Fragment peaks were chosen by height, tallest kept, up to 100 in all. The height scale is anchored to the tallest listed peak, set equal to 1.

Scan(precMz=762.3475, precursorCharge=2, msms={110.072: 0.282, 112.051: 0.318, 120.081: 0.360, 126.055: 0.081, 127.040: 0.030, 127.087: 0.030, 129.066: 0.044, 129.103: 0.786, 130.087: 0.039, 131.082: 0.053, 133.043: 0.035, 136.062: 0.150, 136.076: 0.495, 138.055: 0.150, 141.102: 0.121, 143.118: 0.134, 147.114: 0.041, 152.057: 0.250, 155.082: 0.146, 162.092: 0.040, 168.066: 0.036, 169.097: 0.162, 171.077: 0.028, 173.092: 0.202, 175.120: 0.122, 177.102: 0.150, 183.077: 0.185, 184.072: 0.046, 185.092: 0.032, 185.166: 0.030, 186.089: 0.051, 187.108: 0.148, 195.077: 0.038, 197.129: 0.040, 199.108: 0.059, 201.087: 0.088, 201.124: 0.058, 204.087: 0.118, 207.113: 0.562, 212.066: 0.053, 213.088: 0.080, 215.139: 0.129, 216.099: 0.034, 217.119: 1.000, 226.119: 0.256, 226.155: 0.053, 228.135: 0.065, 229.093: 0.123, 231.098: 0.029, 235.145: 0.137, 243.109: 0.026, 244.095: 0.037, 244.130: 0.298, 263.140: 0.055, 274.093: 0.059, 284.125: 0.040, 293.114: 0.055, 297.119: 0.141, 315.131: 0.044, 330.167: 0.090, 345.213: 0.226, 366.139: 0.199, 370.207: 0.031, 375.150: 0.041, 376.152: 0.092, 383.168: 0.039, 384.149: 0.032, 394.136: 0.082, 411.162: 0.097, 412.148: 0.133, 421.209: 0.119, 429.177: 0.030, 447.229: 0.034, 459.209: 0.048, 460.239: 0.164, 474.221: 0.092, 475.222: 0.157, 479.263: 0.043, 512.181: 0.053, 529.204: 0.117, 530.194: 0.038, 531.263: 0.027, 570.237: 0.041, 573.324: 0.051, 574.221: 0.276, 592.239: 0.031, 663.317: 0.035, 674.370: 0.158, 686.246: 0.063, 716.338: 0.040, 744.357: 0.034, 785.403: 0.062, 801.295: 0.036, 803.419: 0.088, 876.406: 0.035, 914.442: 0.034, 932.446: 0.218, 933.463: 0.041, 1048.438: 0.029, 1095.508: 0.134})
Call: EANNYEETLDKPT (prob. 99%)
Monoisotopic mass: 1522.6787 Da
Share of listed intensity explained: 34%
Backbone bonds with an ion: 10 of 12
Observed mass: 1522.680 Da
Labelled peaks:
mz,ion
136.08,Imm-Y
173.09,a2
183.08,b2-H2O
199.11,y2-H2O
201.09,b2
217.12,y2
297.12,b3-H2O
315.13,b3
330.17,internal TLD
345.21,y3
411.16,b4-H2O
412.15,b4-NH3
429.18,b4
459.21,internal ETLD
460.24,y4
573.32,y5
574.22,b5-H2O
592.24,b5
674.37,y6
785.40,y7-H2O
803.42,y7
914.44,y8-H2O
932.45,y8
1095.51,y9

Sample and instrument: Species sampled: Mus musculus. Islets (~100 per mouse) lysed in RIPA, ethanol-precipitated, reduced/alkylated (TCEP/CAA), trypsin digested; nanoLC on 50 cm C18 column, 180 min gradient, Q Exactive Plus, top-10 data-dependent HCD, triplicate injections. Sample conditions: strain: NOD; material: pancreatic islets. Protease for the digest: trypsin. Peaks come from MaxQuant's processed lists, in which most multiply charged fragments are given as 1+.